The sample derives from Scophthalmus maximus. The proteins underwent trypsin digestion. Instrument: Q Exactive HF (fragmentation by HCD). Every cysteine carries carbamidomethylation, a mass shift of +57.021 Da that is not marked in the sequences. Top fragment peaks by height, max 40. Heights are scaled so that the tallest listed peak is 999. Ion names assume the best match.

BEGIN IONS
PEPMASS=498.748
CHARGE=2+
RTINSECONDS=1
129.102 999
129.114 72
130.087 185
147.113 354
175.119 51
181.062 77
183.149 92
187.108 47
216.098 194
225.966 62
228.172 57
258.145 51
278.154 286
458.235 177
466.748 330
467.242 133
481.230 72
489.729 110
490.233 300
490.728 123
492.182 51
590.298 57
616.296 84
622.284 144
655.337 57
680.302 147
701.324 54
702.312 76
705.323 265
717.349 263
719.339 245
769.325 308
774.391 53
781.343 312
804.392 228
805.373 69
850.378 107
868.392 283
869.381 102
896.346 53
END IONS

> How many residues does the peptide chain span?
8 residues long.

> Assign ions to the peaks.
129.102 -> y(1)-H2O+, 130.087 -> y(1)-NH3+, 147.113 -> y(1)+, 228.172 -> b(2)+, 278.154 -> y(2)+, 466.748 -> prec-CH4SO++, 490.233 -> prec-NH3++, 590.298 -> b(5)+, 622.284 -> y(5)+, 701.324 -> b(6)-H2O+, 702.312 -> b(6)-NH3+, 705.323 -> y(6)-CH4SO+, 719.339 -> b(6)+, 769.325 -> y(6)+, 804.392 -> y(7)-CH4SO+, 850.378 -> b(7)+, 868.392 -> y(7)+

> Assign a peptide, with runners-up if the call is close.
KVM(+15.99)SQEMK
Certainty: very high, 99%

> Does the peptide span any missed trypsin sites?
1 (after K1).

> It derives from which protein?
Ezrin a (ezra, A0A8D3BPD3), residues 151 to 158; the same sequence is also encoded elsewhere (other genes: 1).

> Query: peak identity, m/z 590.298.
The signal at m/z 590.298 is annotated b(5)+: the first 5 residues (KVMSQ), charge 1+.

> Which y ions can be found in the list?
y1, y2, y5, y6 and y7.